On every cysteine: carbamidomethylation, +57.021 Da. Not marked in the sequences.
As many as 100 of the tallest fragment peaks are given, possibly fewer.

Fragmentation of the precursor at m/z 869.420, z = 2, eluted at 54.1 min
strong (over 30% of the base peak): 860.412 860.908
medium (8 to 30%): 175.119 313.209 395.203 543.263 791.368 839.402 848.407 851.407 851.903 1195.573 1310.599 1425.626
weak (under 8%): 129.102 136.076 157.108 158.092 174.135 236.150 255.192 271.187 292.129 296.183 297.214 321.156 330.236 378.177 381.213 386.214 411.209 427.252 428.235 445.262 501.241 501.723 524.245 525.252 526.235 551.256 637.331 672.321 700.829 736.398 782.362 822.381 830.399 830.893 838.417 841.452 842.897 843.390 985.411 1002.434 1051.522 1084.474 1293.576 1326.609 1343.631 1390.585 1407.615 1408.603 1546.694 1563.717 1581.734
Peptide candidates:
1. RRDDGSWEVIEGYR | 99%
Chemical formula: C74H112N24O25
Calculated mass: 1736.8230 Da
Share of listed intensity explained: 76%
Bond coverage: 11 of 13
Ions assigned: 860.91 (p-NH3(2+)); 860.41 (p-H2O(2+)); 848.41 (y7-NH3); 1195.57 (y10); 395.20 (y3); 791.37 (y13(2+)); 1310.60 (y11); 175.12 (y1); 313.21 (b2); 543.26 (b4); 1425.63 (y12); 428.24 (b3); 526.24 (b4-NH3); 736.40 (y6); 782.36 (b13(2+)); 1408.60 (y12-NH3); 525.25 (b4-H2O); 1343.63 (b11); 1326.61 (b11-NH3); 1293.58 (y11-NH3); 157.11 (y1-H2O); 296.18 (b2-NH3); 411.21 (b3-NH3); 136.08 (imm. Y); 551.26 (b9(2+)); 1563.72 (b13); 985.41 (b8-NH3); 158.09 (y1-NH3); 378.18 (y3-NH3); 1546.69 (b13-NH3); 637.33 (y5); 524.25 (y4); 672.32 (b11(2+)); 1407.62 (y12-H2O); 1002.43 (b8); 501.72 (b8(2+)); 1084.47 (b9-NH3); 700.83 (b12(2+)); 1581.73 (y13); 1051.52 (y8); 321.16 (y2-NH3)

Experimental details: The analysed material came from Homo sapiens. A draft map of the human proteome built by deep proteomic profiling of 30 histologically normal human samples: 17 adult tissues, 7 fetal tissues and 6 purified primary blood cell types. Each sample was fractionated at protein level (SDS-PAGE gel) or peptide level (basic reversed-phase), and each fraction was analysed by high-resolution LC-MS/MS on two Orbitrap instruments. Frag. method: HCD.